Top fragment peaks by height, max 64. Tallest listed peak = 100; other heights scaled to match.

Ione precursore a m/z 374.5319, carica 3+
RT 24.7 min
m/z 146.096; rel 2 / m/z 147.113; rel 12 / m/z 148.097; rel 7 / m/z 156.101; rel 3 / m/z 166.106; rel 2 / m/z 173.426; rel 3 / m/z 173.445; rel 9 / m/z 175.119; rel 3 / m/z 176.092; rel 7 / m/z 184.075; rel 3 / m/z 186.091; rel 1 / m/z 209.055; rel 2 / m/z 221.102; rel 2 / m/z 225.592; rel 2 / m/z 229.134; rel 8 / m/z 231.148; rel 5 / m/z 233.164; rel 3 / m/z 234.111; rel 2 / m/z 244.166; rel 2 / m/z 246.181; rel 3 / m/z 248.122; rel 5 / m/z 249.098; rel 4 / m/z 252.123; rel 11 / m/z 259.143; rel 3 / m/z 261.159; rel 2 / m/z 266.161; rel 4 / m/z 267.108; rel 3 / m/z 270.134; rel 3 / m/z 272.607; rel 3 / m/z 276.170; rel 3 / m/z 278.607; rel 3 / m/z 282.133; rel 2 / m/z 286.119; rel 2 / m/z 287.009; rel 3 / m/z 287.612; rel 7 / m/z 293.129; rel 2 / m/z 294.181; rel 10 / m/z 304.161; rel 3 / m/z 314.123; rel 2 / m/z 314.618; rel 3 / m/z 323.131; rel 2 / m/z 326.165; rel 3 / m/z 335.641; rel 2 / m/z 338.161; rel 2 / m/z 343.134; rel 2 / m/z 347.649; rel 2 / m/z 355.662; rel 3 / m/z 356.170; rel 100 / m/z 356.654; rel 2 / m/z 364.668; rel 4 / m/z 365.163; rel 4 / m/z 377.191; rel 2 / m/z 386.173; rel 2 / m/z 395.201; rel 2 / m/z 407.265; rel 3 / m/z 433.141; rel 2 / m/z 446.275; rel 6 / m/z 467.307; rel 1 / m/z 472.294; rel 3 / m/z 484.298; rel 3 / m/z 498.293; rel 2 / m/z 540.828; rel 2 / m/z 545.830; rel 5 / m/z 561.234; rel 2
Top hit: [Acetyl]-MFEHKIFK
P(correct): 0.90
Formula: C54H80N12O12S | Precursor error: -0.1 ppm | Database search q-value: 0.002 | Protein's organism: Clostridioides difficile
Assignments:
mz,ion
147.113,y(1)
276.170,y(2)-18
293.129,a(2)
294.181,y(2)
407.265,y(3)

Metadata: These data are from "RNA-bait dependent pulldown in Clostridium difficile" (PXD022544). organism=Clostridioides difficile 630. Sample details: strain: 630; material: cell lysate; extract: RNA-bait pull-down eluate (streptavidin beads). The digestion used trypsin. The measurements used Orbitrap Fusion as the mass spectrometer and HCD for fragmentation.